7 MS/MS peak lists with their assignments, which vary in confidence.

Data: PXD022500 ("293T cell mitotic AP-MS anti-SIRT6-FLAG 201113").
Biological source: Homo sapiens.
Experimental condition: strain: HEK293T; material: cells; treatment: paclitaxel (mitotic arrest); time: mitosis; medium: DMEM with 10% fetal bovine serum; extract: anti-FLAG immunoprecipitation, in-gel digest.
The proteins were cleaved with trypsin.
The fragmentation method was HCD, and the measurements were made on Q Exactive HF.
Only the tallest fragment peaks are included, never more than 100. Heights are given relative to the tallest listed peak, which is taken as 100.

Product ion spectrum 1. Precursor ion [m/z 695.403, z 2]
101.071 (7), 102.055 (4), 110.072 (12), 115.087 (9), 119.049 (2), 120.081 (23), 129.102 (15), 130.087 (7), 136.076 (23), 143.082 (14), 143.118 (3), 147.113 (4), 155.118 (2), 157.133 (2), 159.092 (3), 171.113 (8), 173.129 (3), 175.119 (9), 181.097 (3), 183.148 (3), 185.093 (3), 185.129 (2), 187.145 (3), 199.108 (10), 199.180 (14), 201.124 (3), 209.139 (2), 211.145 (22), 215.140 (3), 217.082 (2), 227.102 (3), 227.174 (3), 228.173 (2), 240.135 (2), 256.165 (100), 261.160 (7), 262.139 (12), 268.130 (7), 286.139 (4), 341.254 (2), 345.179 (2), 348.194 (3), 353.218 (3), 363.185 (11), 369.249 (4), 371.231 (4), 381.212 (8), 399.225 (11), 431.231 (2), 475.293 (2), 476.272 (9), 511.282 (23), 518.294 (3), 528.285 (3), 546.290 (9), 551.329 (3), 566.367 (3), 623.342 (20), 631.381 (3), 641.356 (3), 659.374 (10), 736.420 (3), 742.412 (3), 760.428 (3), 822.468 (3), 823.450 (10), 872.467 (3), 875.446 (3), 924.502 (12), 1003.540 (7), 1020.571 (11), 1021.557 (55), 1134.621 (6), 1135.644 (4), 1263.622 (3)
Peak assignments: {"147.113": "y1", "262.139": "y2", "363.185": "y3", "476.272": "y4", "623.342": "y5", "736.420": "y6", "823.450": "y7", "924.502": "y8", "1021.557": "y9", "511.282": "y9++", "143.082": "b2", "256.165": "b3", "369.249": "b4", "129.102": "y1-H2O", "130.087": "y1-NH3", "345.179": "y3-H2O", "1003.540": "y9-H2O", "115.087": "a2", "228.173": "a3", "341.254": "a4", "157.133": "internal AI-CO", "171.113": "internal PT-CO", "173.129": "internal SI-CO", "181.097": "internal PT-H2O", "183.148": "internal LP-CO", "185.129": "internal AI", "187.145": "internal LT-CO", "199.108": "internal PT", "199.180": "internal IL-CO", "201.124": "internal SI", "211.145": "internal LP", "215.140": "internal LT", "217.082": "internal TN[+0.9840]", "227.174": "internal IL", "261.160": "internal IF", "268.130": "internal PTS-H2O", "286.139": "internal PTS", "348.194": "internal SIF", "399.225": "internal LPTS", "475.293": "internal IFLT", "546.290": "internal PTSIF", "659.374": "internal PTSIFL", "120.081": "imm(F)"}
Peptide: AAILPTSIFLTN[+0.9840]K
Confidence in the match: high
PTMs: deamidation on N12
Cleavages seen: 11 of 12

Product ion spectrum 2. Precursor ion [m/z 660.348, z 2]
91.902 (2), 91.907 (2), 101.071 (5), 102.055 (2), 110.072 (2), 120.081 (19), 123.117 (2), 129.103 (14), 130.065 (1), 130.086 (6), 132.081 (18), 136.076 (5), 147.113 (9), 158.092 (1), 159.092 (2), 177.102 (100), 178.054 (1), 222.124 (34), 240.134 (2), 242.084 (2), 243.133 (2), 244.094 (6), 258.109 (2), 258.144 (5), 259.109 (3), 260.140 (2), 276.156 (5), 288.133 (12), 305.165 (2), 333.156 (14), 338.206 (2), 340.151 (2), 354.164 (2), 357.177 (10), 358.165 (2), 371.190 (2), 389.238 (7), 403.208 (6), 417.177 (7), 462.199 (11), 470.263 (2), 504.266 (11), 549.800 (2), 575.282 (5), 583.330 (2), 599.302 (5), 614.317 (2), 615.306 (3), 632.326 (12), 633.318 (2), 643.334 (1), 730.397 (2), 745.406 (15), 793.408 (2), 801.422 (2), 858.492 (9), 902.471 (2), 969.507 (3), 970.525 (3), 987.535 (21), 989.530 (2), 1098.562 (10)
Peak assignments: {"147.113": "y1", "276.156": "y2", "389.238": "y3", "504.266": "y4", "632.326": "y5", "745.406": "y6", "858.492": "y7", "987.535": "y8", "333.156": "b2", "462.199": "b3", "575.282": "b4", "129.103": "y1-H2O", "130.086": "y1-NH3", "258.144": "y2-H2O", "614.317": "y5-H2O", "1098.562": "y9-NH3", "177.102": "a1", "305.165": "a2", "243.133": "internal EL", "244.094": "internal QD", "258.109": "internal QE", "357.177": "internal LQD", "371.190": "internal QEL", "470.263": "internal LLQD", "101.071": "imm(Q)", "102.055": "imm(E)", "120.081": "imm(F)"}
Peptide: [+57.0215]-FQELLQDLEK
Confidence in the match: medium

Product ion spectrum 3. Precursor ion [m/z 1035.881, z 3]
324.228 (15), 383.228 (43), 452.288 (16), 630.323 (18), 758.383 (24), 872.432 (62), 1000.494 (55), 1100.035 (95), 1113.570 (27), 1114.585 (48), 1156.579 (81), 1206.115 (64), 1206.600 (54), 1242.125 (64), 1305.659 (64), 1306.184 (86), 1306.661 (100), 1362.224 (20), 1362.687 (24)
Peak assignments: {"630.323": "y5", "758.383": "y7", "872.432": "y8", "1000.494": "y9", "1113.570": "y10", "1100.035": "y20++", "1156.579": "y21++", "1206.115": "y22++", "1305.659": "y24++", "1362.224": "y25++", "383.228": "b4", "324.228": "internal PLI", "452.288": "internal PLIQ"}
Peptide: ATPLIQAVLGGSLVTC[+57.0215]EFLLQNGANVNQR, carrying a sodium ion in place of a proton (+21.982 Da) at an undetermined site
Confidence in the match: low

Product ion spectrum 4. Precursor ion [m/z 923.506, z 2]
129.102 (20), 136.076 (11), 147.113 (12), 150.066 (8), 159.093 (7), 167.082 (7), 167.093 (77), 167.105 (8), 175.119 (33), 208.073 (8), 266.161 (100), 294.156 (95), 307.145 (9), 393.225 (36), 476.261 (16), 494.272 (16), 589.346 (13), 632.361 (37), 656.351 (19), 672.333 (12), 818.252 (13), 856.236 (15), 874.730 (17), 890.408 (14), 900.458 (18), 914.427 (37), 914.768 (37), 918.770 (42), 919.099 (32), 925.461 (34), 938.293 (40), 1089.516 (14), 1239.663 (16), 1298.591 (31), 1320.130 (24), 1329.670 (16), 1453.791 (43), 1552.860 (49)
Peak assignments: {"147.113": "y1", "656.351": "y5", "1239.663": "y10", "1453.791": "y12", "1552.860": "y13", "294.156": "b2", "393.225": "b3", "494.272": "b4", "129.102": "y1-H2O", "476.261": "b4-H2O", "589.346": "b5-H2O", "167.093": "a1", "266.161": "a2"}
Peptide: [+57.0215]-HVVTLLQVQDC[+57.0215]HVLK
Confidence in the match: very low
Competing matches: H[+57.0215]VVTLLQVQDC[+57.0215]HVLK (very low)

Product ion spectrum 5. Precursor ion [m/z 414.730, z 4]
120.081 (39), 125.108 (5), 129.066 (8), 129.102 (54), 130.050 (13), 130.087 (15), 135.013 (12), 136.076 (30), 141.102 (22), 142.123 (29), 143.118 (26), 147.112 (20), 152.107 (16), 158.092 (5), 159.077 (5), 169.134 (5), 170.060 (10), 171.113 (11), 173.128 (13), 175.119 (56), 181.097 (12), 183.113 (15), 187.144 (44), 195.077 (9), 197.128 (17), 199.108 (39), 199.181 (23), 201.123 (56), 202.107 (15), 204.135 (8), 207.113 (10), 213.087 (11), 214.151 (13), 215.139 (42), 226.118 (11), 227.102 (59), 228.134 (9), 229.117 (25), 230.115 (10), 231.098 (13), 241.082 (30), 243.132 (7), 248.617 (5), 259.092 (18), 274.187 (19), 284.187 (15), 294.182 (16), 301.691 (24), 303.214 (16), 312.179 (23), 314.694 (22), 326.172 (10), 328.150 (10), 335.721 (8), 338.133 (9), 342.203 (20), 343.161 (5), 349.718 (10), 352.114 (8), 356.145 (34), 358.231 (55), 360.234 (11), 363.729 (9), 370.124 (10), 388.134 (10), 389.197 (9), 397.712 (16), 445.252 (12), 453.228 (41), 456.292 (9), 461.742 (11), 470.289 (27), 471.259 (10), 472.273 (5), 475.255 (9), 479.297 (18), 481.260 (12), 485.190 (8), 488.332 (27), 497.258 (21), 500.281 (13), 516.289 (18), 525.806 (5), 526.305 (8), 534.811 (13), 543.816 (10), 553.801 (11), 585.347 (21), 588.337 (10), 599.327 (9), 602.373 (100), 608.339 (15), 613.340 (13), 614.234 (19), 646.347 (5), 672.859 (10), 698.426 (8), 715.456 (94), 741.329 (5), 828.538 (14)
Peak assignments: {"175.119": "y1", "303.214": "y2", "488.332": "y3", "602.373": "y4", "301.691": "y4++", "715.456": "y5", "358.231": "y5++", "828.538": "y6", "479.297": "y7++", "543.816": "y8++", "608.339": "y9++", "672.859": "y10++", "481.260": "y11+++", "215.139": "b2", "158.092": "y1-NH3", "585.347": "y4-NH3", "698.426": "y5-NH3", "349.718": "y5-NH3++", "470.289": "y7-H2O++", "534.811": "y8-H2O++", "599.327": "y9-H2O++", "197.128": "b2-H2O", "294.182": "b3-H2O", "187.144": "a2", "328.150": "internal TPE", "338.133": "internal PEE-H2O", "356.145": "internal PEE", "370.124": "internal EEE-H2O", "388.134": "internal EEE", "485.190": "internal PEEE", "614.234": "internal PEEEE"}
Peptide: LTPEEEEILNK[+57.0215]KR
Confidence in the match: low
Competing matches: LTPEEEEILNKK[+57.0215]R (very low)

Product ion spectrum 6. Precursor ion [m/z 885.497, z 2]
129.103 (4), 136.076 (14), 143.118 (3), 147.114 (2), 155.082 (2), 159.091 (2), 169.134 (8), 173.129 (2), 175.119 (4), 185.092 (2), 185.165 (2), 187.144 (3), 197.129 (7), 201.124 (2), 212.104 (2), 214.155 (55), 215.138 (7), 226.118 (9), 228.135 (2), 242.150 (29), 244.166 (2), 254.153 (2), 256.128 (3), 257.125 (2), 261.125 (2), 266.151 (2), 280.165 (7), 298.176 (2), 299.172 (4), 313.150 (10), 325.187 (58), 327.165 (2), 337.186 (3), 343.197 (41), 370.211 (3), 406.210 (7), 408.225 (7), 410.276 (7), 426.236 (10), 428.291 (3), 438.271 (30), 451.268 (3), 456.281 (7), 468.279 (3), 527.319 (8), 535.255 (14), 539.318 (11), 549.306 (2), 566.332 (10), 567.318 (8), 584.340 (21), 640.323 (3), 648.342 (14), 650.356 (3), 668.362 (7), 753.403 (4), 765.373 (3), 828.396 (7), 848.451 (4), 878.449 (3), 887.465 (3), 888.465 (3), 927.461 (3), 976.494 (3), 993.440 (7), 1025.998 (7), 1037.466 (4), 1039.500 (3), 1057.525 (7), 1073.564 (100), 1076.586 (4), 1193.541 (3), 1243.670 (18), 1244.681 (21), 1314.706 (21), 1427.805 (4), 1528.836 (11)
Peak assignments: {"147.114": "y1", "406.210": "y3", "535.255": "y4", "648.342": "y5", "848.451": "y7", "1073.564": "y9", "1243.670": "y11", "1314.706": "y12", "1427.805": "y13", "1528.836": "y14", "242.150": "b2", "343.197": "b3", "456.281": "b4", "527.319": "b5", "584.340": "b6", "129.103": "y1-H2O", "325.187": "b3-H2O", "438.271": "b4-H2O", "566.332": "b6-H2O", "214.155": "a2", "173.129": "internal SI-CO", "187.144": "internal IT-CO", "197.129": "internal IT-H2O", "201.124": "internal SI", "215.138": "internal IT", "226.118": "internal PQ", "313.150": "internal PQS", "426.236": "internal IPQS", "539.318": "internal PQSII", "668.362": "internal PQSIIE", "1244.681": "y11 iso1"}
Peptide: [+57.0215]-AITIAGIPQSIIEC[+57.0215]VK
Confidence in the match: medium

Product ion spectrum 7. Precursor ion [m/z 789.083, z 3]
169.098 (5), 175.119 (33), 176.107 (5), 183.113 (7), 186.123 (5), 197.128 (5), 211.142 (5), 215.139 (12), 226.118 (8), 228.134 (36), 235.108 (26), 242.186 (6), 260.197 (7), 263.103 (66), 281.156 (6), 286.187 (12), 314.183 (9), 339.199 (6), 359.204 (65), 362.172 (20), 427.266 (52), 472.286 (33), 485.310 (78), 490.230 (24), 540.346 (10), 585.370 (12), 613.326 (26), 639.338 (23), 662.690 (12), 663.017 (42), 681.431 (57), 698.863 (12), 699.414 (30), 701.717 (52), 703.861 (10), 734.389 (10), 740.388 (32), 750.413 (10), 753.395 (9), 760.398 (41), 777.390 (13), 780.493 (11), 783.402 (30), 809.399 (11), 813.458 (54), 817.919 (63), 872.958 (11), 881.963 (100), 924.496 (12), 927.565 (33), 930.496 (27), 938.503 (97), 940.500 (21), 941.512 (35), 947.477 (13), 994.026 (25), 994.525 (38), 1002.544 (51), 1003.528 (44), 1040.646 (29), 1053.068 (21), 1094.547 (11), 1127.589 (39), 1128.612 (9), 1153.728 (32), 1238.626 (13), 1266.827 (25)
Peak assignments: {"175.119": "y1", "359.204": "y3", "472.286": "y4", "585.370": "y5", "699.414": "y6", "813.458": "y7", "941.512": "y8", "1127.589": "y9", "703.861": "y11++", "760.398": "y12++", "817.919": "y13++", "881.963": "y14++", "938.503": "y15++", "1002.544": "y16++", "701.717": "y17+++", "263.103": "b2", "362.172": "b3", "490.230": "b4", "1238.626": "b10", "947.477": "b15++", "228.134": "y4-NH3++", "924.496": "y8-NH3", "809.399": "y13-NH3++", "872.958": "y14-H2O++", "994.026": "y16-NH3++", "235.108": "a2", "783.402": "parent-NH3+++", "211.142": "internal LP", "242.186": "internal LK", "994.525": "y16-NH3++ iso1"}
Peptide: FDVQLKDLEKWQNNLLPSR with a sodium ion in place of a proton (+21.982 Da) (unlocalised)
Confidence in the match: fairly high